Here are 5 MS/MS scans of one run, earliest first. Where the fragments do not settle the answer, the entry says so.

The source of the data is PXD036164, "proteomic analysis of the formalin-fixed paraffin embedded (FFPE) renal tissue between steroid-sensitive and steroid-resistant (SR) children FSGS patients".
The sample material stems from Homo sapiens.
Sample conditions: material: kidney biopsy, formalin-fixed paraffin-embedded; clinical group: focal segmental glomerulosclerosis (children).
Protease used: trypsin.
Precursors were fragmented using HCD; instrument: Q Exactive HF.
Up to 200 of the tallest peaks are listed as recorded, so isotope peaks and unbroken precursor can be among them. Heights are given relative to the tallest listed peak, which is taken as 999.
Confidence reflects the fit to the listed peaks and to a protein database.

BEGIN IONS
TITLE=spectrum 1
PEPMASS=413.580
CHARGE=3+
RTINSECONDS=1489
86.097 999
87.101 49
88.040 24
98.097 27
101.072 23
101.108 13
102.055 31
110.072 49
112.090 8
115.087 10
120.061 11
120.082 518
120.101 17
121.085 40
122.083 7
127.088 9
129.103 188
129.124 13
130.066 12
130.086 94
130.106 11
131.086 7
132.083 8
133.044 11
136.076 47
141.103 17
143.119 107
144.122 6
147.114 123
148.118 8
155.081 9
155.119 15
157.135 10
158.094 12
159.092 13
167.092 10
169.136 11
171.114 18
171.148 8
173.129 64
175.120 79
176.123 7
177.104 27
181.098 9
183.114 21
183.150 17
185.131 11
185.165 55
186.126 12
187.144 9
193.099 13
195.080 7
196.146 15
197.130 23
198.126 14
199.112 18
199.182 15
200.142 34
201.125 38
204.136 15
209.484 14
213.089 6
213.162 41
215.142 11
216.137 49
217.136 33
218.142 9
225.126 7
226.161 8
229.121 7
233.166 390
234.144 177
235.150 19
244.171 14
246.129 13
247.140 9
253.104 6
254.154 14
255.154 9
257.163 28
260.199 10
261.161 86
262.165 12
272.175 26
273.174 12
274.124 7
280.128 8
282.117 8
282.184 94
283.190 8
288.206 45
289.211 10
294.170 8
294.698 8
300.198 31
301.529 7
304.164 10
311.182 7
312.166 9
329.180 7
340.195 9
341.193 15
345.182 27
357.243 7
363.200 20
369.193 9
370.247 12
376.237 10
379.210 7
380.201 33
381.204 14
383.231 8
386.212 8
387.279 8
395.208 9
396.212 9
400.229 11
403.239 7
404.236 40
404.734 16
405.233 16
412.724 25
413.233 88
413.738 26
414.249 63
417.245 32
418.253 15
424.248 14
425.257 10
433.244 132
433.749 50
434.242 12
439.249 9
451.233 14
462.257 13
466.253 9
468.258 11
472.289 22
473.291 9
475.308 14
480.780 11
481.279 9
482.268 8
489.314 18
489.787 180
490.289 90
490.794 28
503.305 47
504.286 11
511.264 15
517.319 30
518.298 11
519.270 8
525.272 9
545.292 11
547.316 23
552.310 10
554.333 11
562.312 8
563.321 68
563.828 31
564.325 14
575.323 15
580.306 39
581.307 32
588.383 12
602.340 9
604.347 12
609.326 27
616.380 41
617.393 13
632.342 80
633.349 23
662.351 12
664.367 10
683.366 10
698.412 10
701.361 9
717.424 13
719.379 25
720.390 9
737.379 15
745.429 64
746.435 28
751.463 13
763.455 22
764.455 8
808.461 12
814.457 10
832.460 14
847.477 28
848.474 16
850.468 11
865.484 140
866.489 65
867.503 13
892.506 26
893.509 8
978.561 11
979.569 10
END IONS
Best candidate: LFIGGK(me)FVESK (85%)
Organism: Homo sapiens; Residues whose order the peaks leave open: G5-K6, V8-E9
Peak annotations: 147.114 = y1 +K; 234.144 = y2 +S; 462.257 = y4 +VE; 609.326 = y5 +F; 808.461 = y7 +GK(me); 865.484 = y8 +G; 433.244 = y8++; 978.561 = y9 +I; 489.787 = y9++; 563.321 = y10++ +F; 261.161 = b2 +LF; 129.103 = y1-H2O; 130.086 = y1-NH3; 216.137 = y2-H2O; 345.182 = y3-H2O; 847.477 = y8-H2O; 480.780 = y9-H2O++; 233.166 = a2; 143.119 = internal IG-CO; 171.114 = internal IG; 200.142 = internal GK(me); 201.125 = internal VE-CO; 229.121 = internal VE; 257.163 = internal GGK(me); 370.247 = internal IGGK(me); 518.298 = internal K(me)FVE; 86.097 = imm L/I; 101.108 = imm K; 102.055 = imm E; 120.082 = imm F; 87.101 = imm L/I isotope; 121.085 = imm F isotope; 144.122 = internal IG-CO isotope; 148.118 = y1 isotope; 262.165 = b2 isotope; 433.749 = y8++ isotope; 481.279 = y9-H2O++ isotope; 490.289 = y9++ isotope; 490.794 = y9++ 2nd isotope; 848.474 = y8-H2O isotope; 866.489 = y8 isotope; 979.569 = y9 isotope

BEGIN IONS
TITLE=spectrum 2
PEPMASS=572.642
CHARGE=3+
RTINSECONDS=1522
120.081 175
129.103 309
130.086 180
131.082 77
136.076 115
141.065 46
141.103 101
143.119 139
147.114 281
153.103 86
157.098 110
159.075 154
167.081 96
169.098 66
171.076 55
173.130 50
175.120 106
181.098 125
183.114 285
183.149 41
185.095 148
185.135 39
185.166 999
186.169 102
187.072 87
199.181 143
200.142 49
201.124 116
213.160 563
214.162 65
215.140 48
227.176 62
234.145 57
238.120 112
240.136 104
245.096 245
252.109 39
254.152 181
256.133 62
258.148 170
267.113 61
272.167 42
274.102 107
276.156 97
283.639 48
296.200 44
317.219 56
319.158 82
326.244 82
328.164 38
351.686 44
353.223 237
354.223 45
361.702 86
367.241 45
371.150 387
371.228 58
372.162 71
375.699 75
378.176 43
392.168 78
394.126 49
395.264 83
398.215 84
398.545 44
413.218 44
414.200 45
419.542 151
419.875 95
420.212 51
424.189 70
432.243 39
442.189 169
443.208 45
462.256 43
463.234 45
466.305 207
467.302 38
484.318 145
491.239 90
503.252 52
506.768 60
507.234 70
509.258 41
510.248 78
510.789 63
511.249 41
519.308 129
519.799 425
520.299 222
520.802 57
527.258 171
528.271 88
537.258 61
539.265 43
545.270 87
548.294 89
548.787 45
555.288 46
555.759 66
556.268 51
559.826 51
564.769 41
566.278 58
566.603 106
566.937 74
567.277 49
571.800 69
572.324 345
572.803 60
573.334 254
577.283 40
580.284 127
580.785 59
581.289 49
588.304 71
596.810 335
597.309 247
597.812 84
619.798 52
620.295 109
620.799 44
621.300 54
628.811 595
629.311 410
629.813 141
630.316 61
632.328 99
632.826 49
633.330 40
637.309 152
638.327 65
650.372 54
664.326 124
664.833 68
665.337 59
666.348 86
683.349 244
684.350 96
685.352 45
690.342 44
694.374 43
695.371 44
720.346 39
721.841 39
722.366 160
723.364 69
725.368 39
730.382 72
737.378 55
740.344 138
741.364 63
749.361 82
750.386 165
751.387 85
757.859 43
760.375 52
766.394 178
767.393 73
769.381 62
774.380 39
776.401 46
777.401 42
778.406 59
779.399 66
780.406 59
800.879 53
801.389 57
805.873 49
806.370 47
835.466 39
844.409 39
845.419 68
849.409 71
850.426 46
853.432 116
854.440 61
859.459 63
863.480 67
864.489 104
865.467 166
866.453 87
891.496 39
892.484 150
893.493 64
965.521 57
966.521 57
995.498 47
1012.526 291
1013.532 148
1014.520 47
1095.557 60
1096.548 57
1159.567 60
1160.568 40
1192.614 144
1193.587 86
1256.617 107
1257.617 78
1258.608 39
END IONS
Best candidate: unknown

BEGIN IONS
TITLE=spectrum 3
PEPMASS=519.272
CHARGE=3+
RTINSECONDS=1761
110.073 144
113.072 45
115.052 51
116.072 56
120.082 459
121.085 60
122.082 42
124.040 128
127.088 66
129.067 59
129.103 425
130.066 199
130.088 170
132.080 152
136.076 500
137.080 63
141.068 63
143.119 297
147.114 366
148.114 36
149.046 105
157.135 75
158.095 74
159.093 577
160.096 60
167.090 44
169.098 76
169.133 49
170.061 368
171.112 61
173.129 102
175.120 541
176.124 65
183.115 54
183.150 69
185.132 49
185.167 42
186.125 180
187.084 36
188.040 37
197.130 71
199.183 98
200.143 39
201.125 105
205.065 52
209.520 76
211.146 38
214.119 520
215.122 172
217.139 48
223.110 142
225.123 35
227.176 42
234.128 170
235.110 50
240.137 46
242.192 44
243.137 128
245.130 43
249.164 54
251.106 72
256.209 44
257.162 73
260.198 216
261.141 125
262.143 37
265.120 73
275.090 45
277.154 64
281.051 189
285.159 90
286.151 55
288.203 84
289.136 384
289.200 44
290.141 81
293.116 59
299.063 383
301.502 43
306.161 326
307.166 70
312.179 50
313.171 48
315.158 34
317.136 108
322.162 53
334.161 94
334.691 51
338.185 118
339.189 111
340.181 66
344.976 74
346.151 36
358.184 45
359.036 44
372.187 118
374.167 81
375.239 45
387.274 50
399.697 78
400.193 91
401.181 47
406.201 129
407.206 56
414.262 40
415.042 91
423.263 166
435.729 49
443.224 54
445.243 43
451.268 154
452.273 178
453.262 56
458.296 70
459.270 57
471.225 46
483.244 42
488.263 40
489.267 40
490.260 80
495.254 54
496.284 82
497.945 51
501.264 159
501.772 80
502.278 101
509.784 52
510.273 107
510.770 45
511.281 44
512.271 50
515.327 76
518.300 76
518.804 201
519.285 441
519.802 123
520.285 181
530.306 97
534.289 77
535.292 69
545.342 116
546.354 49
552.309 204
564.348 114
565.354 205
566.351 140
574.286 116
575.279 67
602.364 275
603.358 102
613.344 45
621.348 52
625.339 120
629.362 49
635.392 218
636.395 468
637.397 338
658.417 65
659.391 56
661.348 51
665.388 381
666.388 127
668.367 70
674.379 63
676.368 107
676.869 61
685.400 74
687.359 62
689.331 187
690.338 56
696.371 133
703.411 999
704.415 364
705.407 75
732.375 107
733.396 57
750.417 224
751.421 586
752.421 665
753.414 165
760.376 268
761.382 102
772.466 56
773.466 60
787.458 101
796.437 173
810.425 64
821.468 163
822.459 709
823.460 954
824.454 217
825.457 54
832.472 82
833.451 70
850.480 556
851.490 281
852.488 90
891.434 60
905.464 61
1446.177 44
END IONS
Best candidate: GM(ox)LK(me)DNAMLEYLK (30%); or GM(ox)LKD(me)NAMLEYLK (10%)
These differ only in where the modification sits.
Peak annotations for the first candidate: 147.114 = y1 +K; 260.198 = y2 +L; 423.263 = y3 +Y; 552.309 = y4 +E; 665.388 = y5 +L; 796.437 = y6 +M; 676.368 = y11++; 205.065 = b2 +GM(ox); 575.279 = b5 +LK(me)D; 689.331 = b6 +N; 760.376 = b7 +A; 129.103 = y1-H2O; 130.088 = y1-NH3; 534.289 = y4-H2O; 141.068 = b2-CH4SO; 696.371 = b7-CH4SO; 732.375 = a7; 136.076 = imm Y; 137.080 = imm Y isotope; 666.388 = y5 isotope; 676.869 = y11++ isotope; 690.338 = b6 isotope; 761.382 = b7 isotope

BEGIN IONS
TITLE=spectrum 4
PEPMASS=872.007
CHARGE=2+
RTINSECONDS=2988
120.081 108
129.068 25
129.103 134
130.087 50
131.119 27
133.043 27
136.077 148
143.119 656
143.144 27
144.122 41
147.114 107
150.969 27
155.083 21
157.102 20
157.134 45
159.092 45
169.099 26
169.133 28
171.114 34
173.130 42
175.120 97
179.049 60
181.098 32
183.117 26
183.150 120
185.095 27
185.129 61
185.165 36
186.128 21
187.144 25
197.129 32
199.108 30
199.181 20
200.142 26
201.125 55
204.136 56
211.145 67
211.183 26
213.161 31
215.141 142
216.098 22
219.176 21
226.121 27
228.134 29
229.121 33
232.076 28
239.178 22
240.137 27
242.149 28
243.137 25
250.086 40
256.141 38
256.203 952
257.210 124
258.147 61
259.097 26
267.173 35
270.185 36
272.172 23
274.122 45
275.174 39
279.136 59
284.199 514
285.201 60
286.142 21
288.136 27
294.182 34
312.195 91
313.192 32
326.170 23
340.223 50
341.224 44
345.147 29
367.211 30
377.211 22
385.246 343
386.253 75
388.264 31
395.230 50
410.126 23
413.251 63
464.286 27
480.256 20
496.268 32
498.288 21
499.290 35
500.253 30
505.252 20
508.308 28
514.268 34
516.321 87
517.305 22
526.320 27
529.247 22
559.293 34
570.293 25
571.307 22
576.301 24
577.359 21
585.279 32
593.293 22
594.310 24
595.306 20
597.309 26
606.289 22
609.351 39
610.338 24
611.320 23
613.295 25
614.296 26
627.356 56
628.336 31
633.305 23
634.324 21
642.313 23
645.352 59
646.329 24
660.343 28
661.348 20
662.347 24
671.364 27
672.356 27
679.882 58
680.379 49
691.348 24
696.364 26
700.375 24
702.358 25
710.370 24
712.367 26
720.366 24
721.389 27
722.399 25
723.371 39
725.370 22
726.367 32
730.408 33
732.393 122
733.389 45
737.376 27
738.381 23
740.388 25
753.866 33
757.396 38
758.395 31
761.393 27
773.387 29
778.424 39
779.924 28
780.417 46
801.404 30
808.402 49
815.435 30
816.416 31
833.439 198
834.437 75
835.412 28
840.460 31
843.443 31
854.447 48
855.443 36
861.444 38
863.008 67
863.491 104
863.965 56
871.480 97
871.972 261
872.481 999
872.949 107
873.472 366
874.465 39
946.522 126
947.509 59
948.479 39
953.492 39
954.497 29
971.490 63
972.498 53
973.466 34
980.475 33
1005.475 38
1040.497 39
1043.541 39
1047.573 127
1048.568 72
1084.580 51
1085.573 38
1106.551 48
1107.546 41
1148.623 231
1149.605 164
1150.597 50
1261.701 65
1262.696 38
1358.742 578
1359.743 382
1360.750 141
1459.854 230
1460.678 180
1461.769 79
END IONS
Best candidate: (cam)-LLTPITTLTSEQIQK (90%)
Organism: Homo sapiens; Residues whose order the peaks leave open: Q12-I13
Peak annotations: 147.114 = y1 +K; 275.174 = y2 +Q; 516.321 = y4 +QI; 645.352 = y5 +E; 732.393 = y6 +S; 833.439 = y7 +T; 946.522 = y8 +L; 1047.573 = y9 +T; 1148.623 = y10 +T; 1261.701 = y11 +I; 1358.742 = y12 +P; 679.882 = y12++; 730.408 = y13++ +T; 171.114 = b1 +(cam)-L; 284.199 = b2 +L; 385.246 = b3 +T; 129.103 = y1-H2O; 130.087 = y1-NH3; 258.147 = y2-NH3; 499.290 = y4-NH3; 627.356 = y5-H2O; 628.336 = y5-NH3; 815.435 = y7-H2O; 816.416 = y7-NH3; 671.364 = y12-NH3++; 464.286 = b4-H2O; 143.119 = a1; 256.203 = a2; 863.008 = precursor-H2O++; 863.491 = precursor-NH3++; 181.098 = internal TP-H2O; 183.150 = internal PI-CO; 187.144 = internal LT-CO; 197.129 = internal LT-H2O; 199.108 = internal TP; 211.145 = internal PI; 215.141 = internal LT; 242.149 = internal QI; 294.182 = internal LTP-H2O; 312.195 = internal LTP; 144.122 = a1 isotope; 257.210 = a2 isotope; 285.201 = b2 isotope; 386.253 = b3 isotope; 680.379 = y12++ isotope; 834.437 = y7 isotope; 1048.568 = y9 isotope; 1262.696 = y11 isotope; 1359.743 = y12 isotope; 1360.750 = y12 2nd isotope

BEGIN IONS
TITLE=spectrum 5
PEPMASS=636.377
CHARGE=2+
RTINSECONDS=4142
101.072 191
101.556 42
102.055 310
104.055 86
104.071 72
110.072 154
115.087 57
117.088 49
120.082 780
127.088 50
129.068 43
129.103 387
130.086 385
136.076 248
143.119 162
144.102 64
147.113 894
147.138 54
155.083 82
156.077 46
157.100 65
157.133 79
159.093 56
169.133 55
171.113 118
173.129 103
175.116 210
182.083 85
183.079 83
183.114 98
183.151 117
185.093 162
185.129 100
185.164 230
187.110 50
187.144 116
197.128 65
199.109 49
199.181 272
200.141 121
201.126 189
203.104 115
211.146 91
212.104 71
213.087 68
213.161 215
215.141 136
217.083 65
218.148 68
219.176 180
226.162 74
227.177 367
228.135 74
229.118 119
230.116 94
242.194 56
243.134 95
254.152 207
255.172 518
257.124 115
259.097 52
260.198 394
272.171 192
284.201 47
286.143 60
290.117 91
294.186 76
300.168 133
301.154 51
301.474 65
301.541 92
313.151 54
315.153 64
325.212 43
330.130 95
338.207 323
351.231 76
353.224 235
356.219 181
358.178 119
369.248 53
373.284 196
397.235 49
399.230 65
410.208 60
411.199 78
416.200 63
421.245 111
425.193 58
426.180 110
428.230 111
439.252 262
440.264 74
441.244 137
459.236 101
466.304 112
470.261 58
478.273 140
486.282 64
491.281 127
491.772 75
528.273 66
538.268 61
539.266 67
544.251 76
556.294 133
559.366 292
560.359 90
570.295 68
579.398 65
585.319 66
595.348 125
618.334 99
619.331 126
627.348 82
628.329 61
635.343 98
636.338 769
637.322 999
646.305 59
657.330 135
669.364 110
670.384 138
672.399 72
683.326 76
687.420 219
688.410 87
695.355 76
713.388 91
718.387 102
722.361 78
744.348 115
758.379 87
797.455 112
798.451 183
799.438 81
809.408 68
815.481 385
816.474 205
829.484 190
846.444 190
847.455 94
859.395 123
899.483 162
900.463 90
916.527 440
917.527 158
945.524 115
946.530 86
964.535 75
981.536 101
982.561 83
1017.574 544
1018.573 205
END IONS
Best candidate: (fo)-LITTQQWLIK (90%)
Organism: Homo sapiens; Residues whose order the peaks leave open: L1-I2
Peak annotations: 147.113 = y1 +K; 260.198 = y2 +I; 373.284 = y3 +L; 559.366 = y4 +W; 687.420 = y5 +Q; 815.481 = y6 +Q; 916.527 = y7 +T; 1017.574 = y8 +T; 255.172 = b2 +(fo)-LI; 356.219 = b3 +T; 585.319 = b5 +TQ; 713.388 = b6 +Q; 129.103 = y1-H2O; 130.086 = y1-NH3; 670.384 = y5-NH3; 798.451 = y6-NH3; 338.207 = b3-H2O; 439.252 = b4-H2O; 227.177 = a2; 428.230 = internal QWL; 544.251 = internal TQQW; 556.294 = internal QQWL; 101.072 = imm Q; 159.093 = imm W; 917.527 = y7 isotope; 1018.573 = y8 isotope